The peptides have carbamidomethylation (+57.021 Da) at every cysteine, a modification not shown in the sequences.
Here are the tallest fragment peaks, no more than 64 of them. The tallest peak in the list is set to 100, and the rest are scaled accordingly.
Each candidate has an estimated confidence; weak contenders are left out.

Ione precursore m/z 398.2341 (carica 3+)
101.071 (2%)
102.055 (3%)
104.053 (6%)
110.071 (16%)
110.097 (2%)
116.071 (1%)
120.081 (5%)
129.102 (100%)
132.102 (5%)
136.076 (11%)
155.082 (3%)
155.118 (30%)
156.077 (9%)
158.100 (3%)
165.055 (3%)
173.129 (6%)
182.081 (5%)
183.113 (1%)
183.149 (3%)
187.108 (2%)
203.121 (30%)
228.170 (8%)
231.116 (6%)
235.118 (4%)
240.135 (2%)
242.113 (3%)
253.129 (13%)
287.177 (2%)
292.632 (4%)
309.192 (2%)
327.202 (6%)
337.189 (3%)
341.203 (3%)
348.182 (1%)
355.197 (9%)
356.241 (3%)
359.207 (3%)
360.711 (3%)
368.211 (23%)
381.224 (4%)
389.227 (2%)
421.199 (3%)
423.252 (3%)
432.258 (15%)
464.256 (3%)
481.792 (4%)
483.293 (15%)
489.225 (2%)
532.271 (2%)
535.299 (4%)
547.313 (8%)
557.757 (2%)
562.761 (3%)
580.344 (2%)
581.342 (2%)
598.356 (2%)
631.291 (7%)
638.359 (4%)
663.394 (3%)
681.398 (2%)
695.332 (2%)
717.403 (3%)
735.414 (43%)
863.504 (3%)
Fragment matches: y7+ at 735.414, a2+ at 203.121, y7++ at 368.211, H immonium at 110.071, y8++ at 432.258, int. PGSIK at 483.293, y2+ at 253.129, y1+ at 156.077, int. PGSI at 355.197, y10++ at 547.313, int. VK at 228.170, b2+ at 231.116, M immonium at 104.053, y2-H2O+ at 235.118, y6+ at 638.359, y9++ at 481.792, y3+ at 381.224, y8+ at 863.504, y7-H2O++ at 359.207, int. PGS at 242.113, y8-H2O++ at 423.252, int. PG at 155.082, y7-H2O+ at 717.403, y5+ at 581.342, int. PGSIKP at 580.344
First choice: VMVKPGSIKPH [secure]
Molecular formula: C54H93N15O13S
Precursor error: +0.6 ppm
Share of listed intensity explained: 49%
Cleavages seen: 9 of 10
Protein: Elongation factor Tu, mitochondrial (TUFM, P49411)
Position in protein: 342-352
Measured neutral mass: 1191.680 Da
Specificity: one end was not made by the enzyme

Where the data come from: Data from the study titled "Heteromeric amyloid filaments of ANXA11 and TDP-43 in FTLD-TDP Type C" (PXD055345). The analysed material came from Homo sapiens. Sample details: material: prefrontal cortex, sarkosyl-insoluble filament extract; clinical group: FTLD-TDP type C; extract: sarkosyl-insoluble, chymotrypsin digest; fraction: 1. The proteins had been digested by chymotrypsin. Spectra were recorded on Q Exactive Plus using HCD fragmentation.